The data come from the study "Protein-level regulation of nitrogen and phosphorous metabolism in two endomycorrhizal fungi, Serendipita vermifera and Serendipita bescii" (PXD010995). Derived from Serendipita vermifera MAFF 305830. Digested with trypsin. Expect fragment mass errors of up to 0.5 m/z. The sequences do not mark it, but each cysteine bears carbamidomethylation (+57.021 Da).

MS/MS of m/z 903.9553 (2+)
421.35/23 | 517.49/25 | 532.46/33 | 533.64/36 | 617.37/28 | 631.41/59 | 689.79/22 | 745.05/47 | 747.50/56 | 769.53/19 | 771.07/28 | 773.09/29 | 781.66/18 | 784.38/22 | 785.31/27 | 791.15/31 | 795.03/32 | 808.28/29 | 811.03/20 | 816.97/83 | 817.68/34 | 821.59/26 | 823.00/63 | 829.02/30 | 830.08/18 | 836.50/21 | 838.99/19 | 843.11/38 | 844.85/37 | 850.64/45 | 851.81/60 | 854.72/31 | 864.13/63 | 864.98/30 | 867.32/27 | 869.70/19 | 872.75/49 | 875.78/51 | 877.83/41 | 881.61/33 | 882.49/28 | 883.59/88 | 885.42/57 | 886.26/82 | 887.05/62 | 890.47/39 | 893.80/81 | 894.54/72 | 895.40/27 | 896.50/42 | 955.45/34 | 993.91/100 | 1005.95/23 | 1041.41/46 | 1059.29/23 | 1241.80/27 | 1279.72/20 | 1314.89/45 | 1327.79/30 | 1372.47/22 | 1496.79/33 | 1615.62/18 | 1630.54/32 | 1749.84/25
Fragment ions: 532.46 -> y5, 631.41 -> y6, 784.38 -> b7-H2O, 785.31 -> b7-NH3, 817.68 -> y8, 854.72 -> y16^2+, 1059.29 -> b10-H2O
Leading candidate: VWNETDGSTSVVTVGQK
Confidence in the match: very likely
Modified residues: none
Molecular formula: C77H123N21O29
Calculated mass: 1805.8796 Da
Precursor error: +9.1 ppm
Protein match: Glycoside hydrolase family 32 protein (M408DRAFT_119217, A0A0C2WTK1)
Position in protein: 441-457
Taxon: Serendipita vermifera
Residues the ladder does not order: W2-T9, S10-V11, T13-K17